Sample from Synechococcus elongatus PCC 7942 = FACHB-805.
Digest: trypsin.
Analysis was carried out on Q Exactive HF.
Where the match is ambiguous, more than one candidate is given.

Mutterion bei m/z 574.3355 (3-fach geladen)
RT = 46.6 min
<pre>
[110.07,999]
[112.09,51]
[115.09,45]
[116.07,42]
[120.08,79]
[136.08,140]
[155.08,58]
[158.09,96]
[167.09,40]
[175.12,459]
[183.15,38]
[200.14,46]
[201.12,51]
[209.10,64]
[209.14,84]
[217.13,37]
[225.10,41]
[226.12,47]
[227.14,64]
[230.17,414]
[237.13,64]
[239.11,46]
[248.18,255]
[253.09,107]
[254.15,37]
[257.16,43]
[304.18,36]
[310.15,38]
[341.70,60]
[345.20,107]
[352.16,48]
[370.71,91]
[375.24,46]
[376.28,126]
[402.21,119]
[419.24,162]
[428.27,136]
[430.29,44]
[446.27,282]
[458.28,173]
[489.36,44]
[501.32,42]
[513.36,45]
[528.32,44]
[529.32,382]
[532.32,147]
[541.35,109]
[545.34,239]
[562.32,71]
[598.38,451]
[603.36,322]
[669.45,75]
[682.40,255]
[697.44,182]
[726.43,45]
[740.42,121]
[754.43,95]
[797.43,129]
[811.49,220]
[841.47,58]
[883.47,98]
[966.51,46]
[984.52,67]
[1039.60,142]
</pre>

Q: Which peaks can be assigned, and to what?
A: y1 +R 175.12 | y3 +TV 375.24 | y4 +A 446.27 | y5 +V 545.34 | y6 +H 682.40 | y6²⁺ 341.70 | y7 +D 797.43 | y10²⁺ +VNI 562.32 | b2 +[+229.1629]-PT 428.27 | b3 +L 541.35 | b4 +G 598.38 | b5 +V 697.44 | b6 +N 811.49 | b8 +ID 1039.60 | y1-NH3 158.09 | y2-NH3 257.16 | y5-NH3 528.32 | a3 513.36 | a5 669.45 | TV internal 201.12 | HV-CO internal 209.14 | DH-CO internal 225.10 | HV internal 237.13 | DH internal 253.09 | DHV internal 352.16 | imm H 110.07 | imm R-NH3 112.09 | cleaved tag 230.17

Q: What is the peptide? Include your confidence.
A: [+229.1629]-PTLGVNIDHVATVR
Conf.: 99%
Likely also present: [+229.1629]-DLAPGAETHALPFR (3+), giving y3 419.24 | b2 458.28 | b3 529.32 | y4 532.32 | y5 603.36 | y6 740.42 | b6 754.43 | y7 841.47 | b7 883.47 | b8 984.52